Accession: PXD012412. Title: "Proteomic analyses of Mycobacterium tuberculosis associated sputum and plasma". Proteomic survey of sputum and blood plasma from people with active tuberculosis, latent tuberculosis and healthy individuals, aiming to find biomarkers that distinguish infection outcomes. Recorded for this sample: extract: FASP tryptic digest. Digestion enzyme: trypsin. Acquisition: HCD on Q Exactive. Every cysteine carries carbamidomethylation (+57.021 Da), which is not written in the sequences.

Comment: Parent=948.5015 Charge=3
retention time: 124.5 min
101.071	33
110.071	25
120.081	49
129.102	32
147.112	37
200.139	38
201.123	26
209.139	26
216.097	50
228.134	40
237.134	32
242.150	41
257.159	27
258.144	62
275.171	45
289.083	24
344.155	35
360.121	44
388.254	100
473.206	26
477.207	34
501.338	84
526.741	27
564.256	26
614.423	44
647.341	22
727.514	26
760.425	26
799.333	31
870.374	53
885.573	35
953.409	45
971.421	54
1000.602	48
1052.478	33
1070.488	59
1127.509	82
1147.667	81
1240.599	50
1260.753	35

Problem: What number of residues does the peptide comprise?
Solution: 27 residues.

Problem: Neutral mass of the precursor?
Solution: In daltons, 2842.483, from (m/z − 1.00728) × 3.

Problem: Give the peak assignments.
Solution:
- 101.071: immonium Q
- 110.071: immonium H
- 120.081: immonium F
- 129.102: y(1)-H2O
- 147.112: y(1)
- 201.123: int(TV)
- 209.139: a(2)
- 216.097: int(SQ)
- 237.134: b(2)
- 242.150: int(QL)
- 257.159: y(2)-H2O
- 258.144: y(2)-NH3
- 275.171: y(2)
- 344.155: int(SQQ)
- 388.254: y(3)
- 477.207: b(10)-H2O²⁺
- 501.338: y(4)
- 526.741: b(11)-H2O²⁺
- 564.256: b(12)²⁺
- 614.423: y(5)
- 799.333: b(8)
- 870.374: b(9)
- 885.573: y(8)
- 953.409: b(10)-H2O
- 971.421: b(10)
- 1000.602: y(9)
- 1052.478: b(11)-H2O
- 1070.488: b(11)
- 1127.509: b(12)
- 1147.667: y(10)
- 1240.599: b(13)
- 1260.753: y(11)

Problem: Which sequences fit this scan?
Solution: HVGTEGSMATVGLSQQLFDSALLLLQK [0.99]

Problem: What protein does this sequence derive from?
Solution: BPI fold-containing family B member 2 (BPIFB2, Q8N4F0, Homo sapiens), residues 247 to 273.

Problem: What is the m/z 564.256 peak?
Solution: Ion: b(12)²⁺. m/z: 564.256. Corresponds to the first 12 residues (HVGTEGSMATVG), charge 2+.

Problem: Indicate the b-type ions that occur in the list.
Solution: b2, b8, b9, b10, b11, b12 and b13.

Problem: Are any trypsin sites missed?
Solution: Zero missed sites.